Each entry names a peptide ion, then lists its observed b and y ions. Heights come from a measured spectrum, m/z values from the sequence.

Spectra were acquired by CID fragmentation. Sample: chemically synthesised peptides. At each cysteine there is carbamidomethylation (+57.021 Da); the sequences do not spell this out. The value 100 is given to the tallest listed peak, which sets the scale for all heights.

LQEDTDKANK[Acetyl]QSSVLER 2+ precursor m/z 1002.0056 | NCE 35
304.162|4 y2;
371.193|4 b3;
417.246|14 y3;
451.217|2 b8²⁺;
486.219|6 b4;
494.775|1 y8²⁺;
516.314|7 y4;
587.267|4 b5;
603.346|17 y5;
651.362|23 y11²⁺;
657.320|2 b11²⁺;
690.378|48 y6;
700.836|5 b12²⁺;
702.294|19 b6;
708.876|5 y12²⁺;
744.352|1 b13²⁺;
759.400|55 y13²⁺;
816.913|36 y14²⁺;
818.437|46 y7;
830.389|13 b7;
881.434|21 y15²⁺;
901.426|24 b8;
914.950|3 b16²⁺;
945.464|8 y16²⁺;
988.542|34 y8;
1015.469|10 b9;
1102.585|77 y9;
1173.622|100 y10;
1185.575|13 b10;
1301.717|61 y11;
1313.633|9 b11;
1400.665|6 b12;
1416.744|15 y12;
1487.697|2 b13;
1517.792|13 y13;
1586.766|7 b14;
1632.819|4 y14;
1699.850|3 b15;
1761.861|7 y15;
1828.892|9 b16

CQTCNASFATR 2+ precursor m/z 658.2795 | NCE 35
276.167|12 y2;
289.096|26 b2;
347.204|25 y3;
383.696|1 y7²⁺;
390.144|14 b3;
494.272|27 y4;
514.235|5 y9²⁺;
550.175|5 b4;
578.264|4 y10²⁺;
581.304|47 y5;
652.341|15 y6;
735.255|10 b6;
766.384|29 y7;
822.287|4 b7;
926.415|41 y8;
969.355|8 b8;
1027.463|100 y9;
1040.392|5 b9;
1141.440|7 b10

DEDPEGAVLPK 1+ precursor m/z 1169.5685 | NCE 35
357.250|5 y3;
456.318|7 y4;
457.157|3 b4;
527.355|2 y5;
584.377|14 y6;
586.199|3 b5;
643.221|2 b6;
714.258|12 b7;
810.472|100 y8;
813.326|45 b8;
925.499|7 y9;
926.410|66 b9;
1054.542|3 y10

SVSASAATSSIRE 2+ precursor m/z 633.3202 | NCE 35
187.108|3 b2;
274.140|3 b3;
304.162|29 y2;
345.177|3 b4;
417.246|21 y3;
417.719|4 y8²⁺;
432.209|7 b5;
461.235|2 y9²⁺;
503.246|13 b6;
504.278|49 y4;
540.270|21 y11²⁺;
559.794|100 b12²⁺;
574.283|12 b7;
589.804|4 y12²⁺;
591.310|55 y5;
675.331|14 b8;
692.357|63 y6;
762.363|10 b9;
763.394|77 y7;
834.432|29 y8;
849.395|5 b10;
921.464|26 y9;
962.479|5 b11;
992.501|8 y10;
1079.533|27 y11;
1118.580|9 b12

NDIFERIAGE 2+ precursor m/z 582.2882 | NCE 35
205.082|27 y2;
230.077|13 b2;
276.119|11 y3;
343.161|61 b3;
388.190|1 b6²⁺;
389.203|7 y4;
411.211|2 y7²⁺;
444.732|5 b7²⁺;
467.753|4 y8²⁺;
480.251|14 b8²⁺;
490.230|11 b4;
508.762|10 b9²⁺;
525.267|3 y9²⁺;
545.304|16 y5;
619.272|7 b5;
674.347|29 y6;
775.373|11 b6;
821.415|100 y7;
888.457|35 b7;
934.499|21 y8;
959.495|79 b8;
1016.516|11 b9

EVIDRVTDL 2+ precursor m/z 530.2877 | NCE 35
229.118|40 b2;
247.129|100 y2;
342.202|6 b3;
348.177|57 y3;
407.227|9 b7²⁺;
416.232|71 y7²⁺;
447.245|25 y4;
457.229|3 b4;
464.740|40 b8²⁺;
603.346|25 y5;
613.330|8 b5;
712.399|29 b6;
718.373|69 y6;
813.446|48 b7;
831.457|77 y7;
928.473|15 b8

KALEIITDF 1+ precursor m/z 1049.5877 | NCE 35
313.223|2 b3;
382.161|1 y3;
442.266|6 b4;
495.245|2 y4;
555.350|31 b5;
668.434|64 b6;
737.372|2 y6;
769.482|37 b7;
850.456|2 y7;
884.509|100 b8

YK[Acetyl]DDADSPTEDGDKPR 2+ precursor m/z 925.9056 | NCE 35
272.172|3 y2;
334.176|13 b2;
400.267|33 y3;
449.203|13 b3;
507.746|2 y9²⁺;
515.294|1 y4;
551.262|4 y10²⁺;
564.230|12 b4;
572.315|44 y5;
608.776|1 y11²⁺;
635.267|6 b5;
644.294|3 y12²⁺;
687.342|18 y6;
701.808|15 y13²⁺;
750.294|37 b6;
759.321|11 y14²⁺;
816.385|6 y7;
837.326|11 b7;
844.374|7 y15²⁺;
917.432|37 y8;
934.379|1 b8;
1014.485|53 y9;
1035.427|2 b9;
1101.517|100 y10;
1164.469|5 b10;
1216.544|22 y11;
1279.496|24 b11;
1287.581|28 y12;
1402.608|16 y13;
1451.544|18 b13;
1517.635|18 y14;
1579.639|6 b14

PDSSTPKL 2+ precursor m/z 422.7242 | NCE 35
132.102|6 y1;
213.087|50 b2;
260.197|8 y2;
300.119|25 b3;
357.250|94 y3;
387.151|8 b4;
458.297|12 y4;
488.199|25 b5;
545.329|15 y5;
585.251|12 b6;
632.361|100 y6;
713.346|23 b7;
747.388|48 y7

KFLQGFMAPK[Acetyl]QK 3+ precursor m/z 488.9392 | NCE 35
271.668|26 y4²⁺;
275.171|2 y2;
307.187|25 y5²⁺;
361.205|13 b6²⁺;
372.707|18 y6²⁺;
389.255|19 b3;
426.725|30 b7²⁺;
445.277|2 y3;
446.241|4 y7²⁺;
462.244|56 b8²⁺;
474.752|5 y8²⁺;
510.770|1 b9²⁺;
517.313|4 b4;
538.781|2 y9²⁺;
542.330|100 y4;
574.335|6 b5;
595.324|4 y10²⁺;
613.367|47 y5;
659.852|6 b11²⁺;
668.858|2 y11²⁺;
721.403|16 b6;
744.407|21 y6;
852.444|14 b7;
923.481|9 b8

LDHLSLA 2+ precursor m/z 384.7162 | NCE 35
203.139|12 y2;
229.118|15 b2;
283.650|10 b5²⁺;
290.171|8 y3;
328.174|8 y6²⁺;
340.192|45 b6²⁺;
366.177|100 b3;
403.255|38 y4;
479.261|8 b4;
540.314|5 y5;
566.293|22 b5;
655.341|10 y6;
679.377|73 b6

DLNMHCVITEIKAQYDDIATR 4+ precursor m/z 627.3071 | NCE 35
229.118|2 b2;
276.167|2 y2;
288.161|1 y5²⁺;
347.204|22 y3;
427.206|5 y7²⁺;
435.683|7 b7²⁺;
460.288|6 y4;
474.912|2 y12³⁺;
485.576|1 b12³⁺;
491.235|4 y8²⁺;
492.225|28 b8²⁺;
508.595|17 y13³⁺;
509.255|2 b13³⁺;
526.754|1 y9²⁺;
542.749|8 b9²⁺;
546.290|12 y14³⁺;
551.941|2 b14³⁺;
575.315|9 y5;
590.801|4 y10²⁺;
606.296|6 b15³⁺;
607.271|9 b10²⁺;
611.261|6 b5;
644.638|5 b16³⁺;
647.344|18 y11²⁺;
663.813|3 b11²⁺;
678.342|3 y17³⁺;
682.980|7 b17³⁺;
690.342|4 y6;
711.865|22 y12²⁺;
720.675|12 b18³⁺;
722.022|8 y18³⁺;
727.860|2 b12²⁺;
744.354|5 b19³⁺;
760.037|25 y19³⁺;
762.389|100 y13²⁺;
763.379|22 b13²⁺;
771.291|2 b6;
778.036|2 b20³⁺;
818.931|27 y14²⁺;
827.408|14 b14²⁺;
853.405|3 y7;
868.465|1 y15²⁺;
870.360|16 b7;
908.940|3 b15²⁺;
966.453|4 b16²⁺;
983.444|7 b8;
1023.967|29 b17²⁺

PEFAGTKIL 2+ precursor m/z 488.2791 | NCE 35
227.103|43 b2;
245.186|16 y2;
366.190|6 b7²⁺;
373.281|8 y3;
374.171|20 b3;
375.231|5 y7²⁺;
422.732|100 b8²⁺;
445.208|18 b4;
474.329|4 y4;
502.230|2 b5;
531.350|24 y5;
602.387|26 y6;
603.277|20 b6;
731.372|48 b7;
749.456|77 y7;
844.456|19 b8;
878.498|8 y8